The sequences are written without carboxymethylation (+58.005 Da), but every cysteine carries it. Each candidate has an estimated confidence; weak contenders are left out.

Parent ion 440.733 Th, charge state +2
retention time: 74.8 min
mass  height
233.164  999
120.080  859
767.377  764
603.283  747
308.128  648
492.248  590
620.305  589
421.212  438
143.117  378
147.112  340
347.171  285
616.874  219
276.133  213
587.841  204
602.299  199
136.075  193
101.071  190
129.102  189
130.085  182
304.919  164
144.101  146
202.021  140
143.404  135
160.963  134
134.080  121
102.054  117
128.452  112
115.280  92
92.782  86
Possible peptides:
1) IFQALCK | very high, 99%
Mods: only the fixed ones
Monoisotopic mass: 879.4524 Da
Intensity explained: 74%
Neutral mass: 879.451 Da
Order not fixed by the main ion series: none
Identified fragments: 147.11: y1, 308.13: y2, 421.21: y3, 492.25: y4, 620.31: y5, 767.38: y6, 129.10: y1-H2O, 130.09: y1-NH3, 603.28: y5-NH3, 233.16: a2, 276.13: int FQ, 347.17: int FQA, 101.07: imm(Q), 120.08: imm(F)

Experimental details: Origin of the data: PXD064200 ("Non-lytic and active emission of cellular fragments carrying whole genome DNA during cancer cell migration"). The sample under study is from Mus musculus. The protease used was trypsin. Instrument = Orbitrap Fusion.